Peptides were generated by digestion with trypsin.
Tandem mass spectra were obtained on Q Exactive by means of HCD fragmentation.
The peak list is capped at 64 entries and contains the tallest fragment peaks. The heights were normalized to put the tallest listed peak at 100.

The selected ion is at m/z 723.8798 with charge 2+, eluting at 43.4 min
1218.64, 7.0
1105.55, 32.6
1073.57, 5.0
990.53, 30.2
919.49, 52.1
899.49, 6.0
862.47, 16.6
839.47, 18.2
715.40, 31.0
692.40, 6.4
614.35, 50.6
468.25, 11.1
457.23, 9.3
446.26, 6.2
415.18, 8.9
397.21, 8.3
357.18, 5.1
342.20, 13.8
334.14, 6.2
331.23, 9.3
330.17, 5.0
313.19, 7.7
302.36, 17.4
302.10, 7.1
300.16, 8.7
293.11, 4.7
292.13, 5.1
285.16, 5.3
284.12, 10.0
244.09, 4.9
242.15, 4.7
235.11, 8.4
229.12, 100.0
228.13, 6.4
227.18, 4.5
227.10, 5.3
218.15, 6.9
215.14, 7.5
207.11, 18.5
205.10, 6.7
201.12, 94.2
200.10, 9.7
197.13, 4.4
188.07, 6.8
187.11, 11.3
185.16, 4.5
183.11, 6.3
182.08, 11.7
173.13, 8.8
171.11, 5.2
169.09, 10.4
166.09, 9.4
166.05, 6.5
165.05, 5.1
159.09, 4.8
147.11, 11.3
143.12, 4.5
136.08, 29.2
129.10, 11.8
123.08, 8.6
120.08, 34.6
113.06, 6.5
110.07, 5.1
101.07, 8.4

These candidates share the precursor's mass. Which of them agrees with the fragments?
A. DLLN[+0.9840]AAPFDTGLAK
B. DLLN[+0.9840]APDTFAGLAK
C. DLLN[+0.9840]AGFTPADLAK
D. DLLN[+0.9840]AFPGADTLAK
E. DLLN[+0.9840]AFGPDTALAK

Answer C: DLLN[+0.9840]AGFTPADLAK. Count of matched b and y ions: 10 for A, 10 for B, 14 for C, 10 for D and 11 for E.

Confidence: 99%
Explained peaks: immonium F at 120.08, y_1-H2O at 129.10, y_1 at 147.11, a_2 at 201.12, internal GF at 205.10, y_2 at 218.15, internal LL at 227.18, b_2 at 229.12, internal N[+0.9840]AG at 244.09, internal PAD at 284.12, internal LN[+0.9840]A at 300.16, y_3 at 331.23, b_3 at 342.20, internal LN[+0.9840]AG at 357.18, internal PADL at 397.21, y_4 at 446.26, b_4 at 457.23, internal PADLA at 468.25, y_6 at 614.35, y_7 at 715.40, y_8 at 862.47, y_9 at 919.49, y_10 at 990.53, y_11 at 1105.55, y_12 at 1218.64